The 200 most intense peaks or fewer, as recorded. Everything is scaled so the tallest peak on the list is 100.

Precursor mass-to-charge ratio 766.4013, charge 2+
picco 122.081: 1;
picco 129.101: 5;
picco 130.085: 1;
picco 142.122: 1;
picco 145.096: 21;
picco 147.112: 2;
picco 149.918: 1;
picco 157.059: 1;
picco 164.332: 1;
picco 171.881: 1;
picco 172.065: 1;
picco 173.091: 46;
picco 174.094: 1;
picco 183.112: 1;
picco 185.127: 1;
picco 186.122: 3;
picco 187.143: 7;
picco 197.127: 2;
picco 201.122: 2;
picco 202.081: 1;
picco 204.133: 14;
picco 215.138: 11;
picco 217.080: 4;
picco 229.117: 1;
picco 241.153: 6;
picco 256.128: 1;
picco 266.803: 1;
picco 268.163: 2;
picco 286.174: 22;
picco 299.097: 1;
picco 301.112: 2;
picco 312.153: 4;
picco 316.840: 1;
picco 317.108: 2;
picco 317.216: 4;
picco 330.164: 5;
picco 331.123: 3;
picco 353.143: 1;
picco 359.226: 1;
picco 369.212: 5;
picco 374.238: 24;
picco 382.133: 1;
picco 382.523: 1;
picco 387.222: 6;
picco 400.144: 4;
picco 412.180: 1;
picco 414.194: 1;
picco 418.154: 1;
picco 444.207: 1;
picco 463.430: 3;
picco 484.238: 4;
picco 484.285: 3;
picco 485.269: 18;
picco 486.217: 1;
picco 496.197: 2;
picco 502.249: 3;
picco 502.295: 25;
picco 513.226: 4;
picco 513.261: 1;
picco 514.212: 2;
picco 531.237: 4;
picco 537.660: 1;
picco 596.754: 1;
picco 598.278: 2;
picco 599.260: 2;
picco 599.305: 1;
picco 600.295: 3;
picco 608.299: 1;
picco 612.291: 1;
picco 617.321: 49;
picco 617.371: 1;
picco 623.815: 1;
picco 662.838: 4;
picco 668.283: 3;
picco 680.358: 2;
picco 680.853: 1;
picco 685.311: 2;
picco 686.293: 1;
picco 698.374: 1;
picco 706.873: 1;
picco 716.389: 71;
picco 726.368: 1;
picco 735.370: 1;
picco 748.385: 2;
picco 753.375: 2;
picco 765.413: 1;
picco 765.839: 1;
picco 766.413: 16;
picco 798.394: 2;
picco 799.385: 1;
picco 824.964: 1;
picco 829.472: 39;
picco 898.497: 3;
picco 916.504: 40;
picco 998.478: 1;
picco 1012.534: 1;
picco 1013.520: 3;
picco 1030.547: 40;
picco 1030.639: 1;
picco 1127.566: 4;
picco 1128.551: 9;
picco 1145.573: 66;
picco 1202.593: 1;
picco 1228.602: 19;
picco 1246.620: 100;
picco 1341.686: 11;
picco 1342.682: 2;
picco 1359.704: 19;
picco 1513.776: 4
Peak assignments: 129.101: y1-H2O, 130.085: y1-NH3, 145.096: a2, 147.112: y1, 173.091: b2, 174.094: b2 M+1, 183.112: internal SI-H2O, 185.127: internal AL, 186.122: y2-H2O, 187.143: internal LT-CO, 197.127: internal LT-H2O, 201.122: internal SI, 202.081: internal NS, 204.133: y2, 215.138: internal LT, 217.080: internal TD, 268.163: b3-H2O, 286.174: b3, 299.097: internal DNS-H2O, 301.112: internal DQG, 312.153: internal LTD-H2O, 317.108: internal DNS, 317.216: y3, 330.164: internal LTD, 331.123: internal TDN, 359.226: a4, 369.212: b4-H2O, 374.238: y4, 387.222: b4, 414.194: internal DQGL, 418.154: internal TDNS, 444.207: internal LTDN, 484.238: b5-H2O, 485.269: y5-NH3, 502.249: b5, 502.295: y5, 598.278: b6-H2O, 599.260: b6-NH3, 599.305: y6-H2O, 600.295: y6-NH3, 617.321: y6, 623.815: y12²⁺, 680.358: y13²⁺, 680.853: y13²⁺ M+1, 685.311: b7-H2O, 686.293: b7-NH3, 698.374: y7-H2O, 706.873: y14-H2O²⁺, 716.389: y7, 798.394: b8-H2O, 799.385: b8-NH3, 829.472: y8, 898.497: y9-H2O, 916.504: y9, 1012.534: y10-H2O, 1013.520: y10-NH3, 1030.547: y10, 1127.566: y11-H2O, 1128.551: y11-NH3, 1145.573: y11, 1228.602: y12-H2O, 1246.620: y12, 1341.686: y13-H2O, 1342.682: y13-H2O M+1, 1359.704: y13
Best hit: TALTDNSIVDQGLGK
P(correct): 0.99
PTMs: none; Theoretical neutral mass: 1530.7890 Da; Mass error: -0.6 ppm; Cleavages seen: 13 of 14; Precursor neutral mass: 1530.788 Da

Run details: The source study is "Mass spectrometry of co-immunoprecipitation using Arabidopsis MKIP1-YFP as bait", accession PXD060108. Taxon: Arabidopsis thaliana. Sample conditions: strain: Col-0; extract: anti-YFP co-immunoprecipitate. Digest: trypsin. These spectra were measured on Q Exactive. Fragments with a clear isotope pattern were recalculated as singly charged ions.